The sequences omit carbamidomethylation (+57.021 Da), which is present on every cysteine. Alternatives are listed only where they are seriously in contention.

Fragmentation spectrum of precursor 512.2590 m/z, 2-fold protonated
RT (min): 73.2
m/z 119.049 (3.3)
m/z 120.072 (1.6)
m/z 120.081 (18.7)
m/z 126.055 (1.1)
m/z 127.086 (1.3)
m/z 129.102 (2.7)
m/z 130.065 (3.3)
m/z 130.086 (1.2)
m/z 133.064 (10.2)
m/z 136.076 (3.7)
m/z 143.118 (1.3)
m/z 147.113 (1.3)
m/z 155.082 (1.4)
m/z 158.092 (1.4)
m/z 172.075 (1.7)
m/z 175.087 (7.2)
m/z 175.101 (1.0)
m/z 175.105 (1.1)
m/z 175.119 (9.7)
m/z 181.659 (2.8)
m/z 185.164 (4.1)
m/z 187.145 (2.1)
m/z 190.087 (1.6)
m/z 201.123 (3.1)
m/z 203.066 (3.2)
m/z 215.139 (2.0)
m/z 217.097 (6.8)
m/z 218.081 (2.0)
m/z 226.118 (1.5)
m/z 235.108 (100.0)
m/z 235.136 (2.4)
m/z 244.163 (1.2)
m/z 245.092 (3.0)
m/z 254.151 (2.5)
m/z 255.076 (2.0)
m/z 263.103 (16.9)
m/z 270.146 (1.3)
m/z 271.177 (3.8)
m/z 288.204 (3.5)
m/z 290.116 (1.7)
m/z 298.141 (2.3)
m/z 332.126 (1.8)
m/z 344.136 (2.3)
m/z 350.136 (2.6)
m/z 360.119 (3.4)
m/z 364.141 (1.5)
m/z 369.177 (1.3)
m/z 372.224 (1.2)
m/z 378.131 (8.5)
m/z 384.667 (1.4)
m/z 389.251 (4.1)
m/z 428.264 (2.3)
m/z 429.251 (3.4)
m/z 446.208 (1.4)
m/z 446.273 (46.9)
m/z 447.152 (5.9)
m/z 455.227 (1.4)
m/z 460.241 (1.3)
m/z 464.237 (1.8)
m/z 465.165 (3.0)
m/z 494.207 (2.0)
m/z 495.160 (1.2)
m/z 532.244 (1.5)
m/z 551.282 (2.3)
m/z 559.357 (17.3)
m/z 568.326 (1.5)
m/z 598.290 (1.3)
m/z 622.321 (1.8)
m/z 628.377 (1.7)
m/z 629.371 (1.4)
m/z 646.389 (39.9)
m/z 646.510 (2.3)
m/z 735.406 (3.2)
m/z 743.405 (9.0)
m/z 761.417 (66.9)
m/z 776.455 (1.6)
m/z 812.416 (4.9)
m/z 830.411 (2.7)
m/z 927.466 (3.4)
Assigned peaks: y1 +R (175.119), y2 +L (288.204), y3 +T (389.251), y4 +G (446.273), y5 +L (559.357), y6 +S (646.389), y7 +D (761.417), b2 +DF (263.103), b3 +D (378.131), b4 +S (465.165), y1-17 (158.092), y2-17 (271.177), y3-17 (372.224), y4-18 (428.264), y4-17 (429.251), y6-18 (628.377), y7-18 (743.405), b2-18 (245.092), b3-18 (360.119), b4-18 (447.152), a2 (235.108), a3 (350.136), internal TL-28 (187.145), internal SL (201.123), internal DS (203.066), internal TL (215.139), F immonium (120.081)
Ranking:
1. DFDSLGTLR, probability 0.99
PTMs: none; Chemical formula: C44H70N12O16; Calculated mass: 1022.5033 Da; Precursor mass error: +0.2 ppm; Explained intensity: 76%; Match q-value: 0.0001; Organism: Mycobacterium tuberculosis

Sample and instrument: Sample source (organism): Mycobacterium tuberculosis H37Rv. The sample was digested using trypsin. Instrument of acquisition: Orbitrap Eclipse.